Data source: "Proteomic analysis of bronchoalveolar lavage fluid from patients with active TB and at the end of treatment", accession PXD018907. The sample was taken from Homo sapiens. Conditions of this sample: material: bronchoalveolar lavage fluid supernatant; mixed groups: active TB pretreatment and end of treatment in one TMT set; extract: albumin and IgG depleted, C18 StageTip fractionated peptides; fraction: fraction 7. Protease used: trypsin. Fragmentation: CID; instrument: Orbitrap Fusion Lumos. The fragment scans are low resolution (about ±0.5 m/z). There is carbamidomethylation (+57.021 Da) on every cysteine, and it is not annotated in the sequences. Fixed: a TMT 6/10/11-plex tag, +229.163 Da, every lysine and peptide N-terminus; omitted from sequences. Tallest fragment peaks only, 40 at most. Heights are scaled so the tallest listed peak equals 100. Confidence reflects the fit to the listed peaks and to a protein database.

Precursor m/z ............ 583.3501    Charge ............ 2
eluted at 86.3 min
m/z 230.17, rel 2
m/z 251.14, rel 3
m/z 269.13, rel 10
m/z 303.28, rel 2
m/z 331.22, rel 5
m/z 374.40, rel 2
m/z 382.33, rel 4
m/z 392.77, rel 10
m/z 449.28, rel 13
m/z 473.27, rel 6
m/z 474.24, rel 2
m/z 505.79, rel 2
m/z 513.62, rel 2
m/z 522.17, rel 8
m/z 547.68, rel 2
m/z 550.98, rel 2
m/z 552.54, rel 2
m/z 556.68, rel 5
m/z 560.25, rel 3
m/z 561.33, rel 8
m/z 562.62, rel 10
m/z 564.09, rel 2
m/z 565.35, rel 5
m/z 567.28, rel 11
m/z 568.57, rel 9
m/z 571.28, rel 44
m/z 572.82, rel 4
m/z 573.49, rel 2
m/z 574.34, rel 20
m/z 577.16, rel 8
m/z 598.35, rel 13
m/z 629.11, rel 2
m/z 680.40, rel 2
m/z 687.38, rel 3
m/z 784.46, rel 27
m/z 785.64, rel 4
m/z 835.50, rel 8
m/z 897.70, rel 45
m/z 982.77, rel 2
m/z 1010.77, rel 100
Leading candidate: TPGIWLLH
Estimated confidence: high
Chemical formula: C54[13C]4H89N12[15N]O12
Matched intensity: 59%
Cleavages seen: 5 of 7
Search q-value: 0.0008
Protein match: Ceruloplasmin (CP, P00450)
Protein positions: 1032-1039
Protein's organism: Homo sapiens
Precursor neutral mass: 1164.686 Da
Peptide ends: one end was not made by the enzyme
Stretches of unproven order: P2-I4
Peak assignments:
* 1010.77 = b7
* 897.70 = b6
* 784.46 = b5
* 574.34 = prec-18^2+
* 598.35 = b4
* 269.13 = y2
* 835.50 = y7
* 331.22 = b1
* 382.33 = y3
* 785.64 = b5 isotope
* 251.14 = y2-18
* 303.28 = a1